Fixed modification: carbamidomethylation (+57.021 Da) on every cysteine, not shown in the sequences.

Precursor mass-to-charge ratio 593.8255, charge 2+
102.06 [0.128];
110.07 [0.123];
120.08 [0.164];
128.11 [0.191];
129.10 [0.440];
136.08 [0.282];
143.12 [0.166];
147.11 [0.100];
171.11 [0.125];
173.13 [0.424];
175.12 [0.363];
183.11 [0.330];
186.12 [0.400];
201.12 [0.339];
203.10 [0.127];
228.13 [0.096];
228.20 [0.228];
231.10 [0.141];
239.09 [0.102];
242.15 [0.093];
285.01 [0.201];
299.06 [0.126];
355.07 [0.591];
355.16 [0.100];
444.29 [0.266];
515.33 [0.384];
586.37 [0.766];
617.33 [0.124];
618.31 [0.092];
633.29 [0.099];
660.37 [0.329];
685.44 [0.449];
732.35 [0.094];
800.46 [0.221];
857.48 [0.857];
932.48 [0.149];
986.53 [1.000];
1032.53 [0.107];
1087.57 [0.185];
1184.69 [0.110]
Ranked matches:
- VTEGDVAAVVAR - high, 99%
Modifications: none | Elemental formula: C50H87N15O18 | Theoretical neutral mass: 1185.6354 Da | Share of listed intensity explained: 60% | Measured neutral mass: 1185.636 Da | Residues the ladder does not order: V9-A11
Peak identities: 175.12 y1; 444.29 y4; 515.33 y5; 586.37 y6; 685.44 y7; 800.46 y8; 857.48 y9; 986.53 y10; 1087.57 y11; 201.12 b2; 183.11 b2-18; 173.13 a2; 143.12 internal-VA-28; 171.11 internal-VA; 203.10 internal-TE-28; 231.10 internal-TE; 242.15 internal-VAA; 102.06 imm(E)

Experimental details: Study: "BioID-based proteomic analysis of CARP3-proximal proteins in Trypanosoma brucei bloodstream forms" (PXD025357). Organism: Trypanosoma brucei. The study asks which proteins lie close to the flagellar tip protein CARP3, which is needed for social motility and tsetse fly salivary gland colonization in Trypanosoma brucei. Conditions of this sample: material: cells; time: bloodstream form. Protease for the digest: trypsin. These spectra were measured on Q Exactive. Fragments with a clear isotope pattern were recalculated as singly charged ions.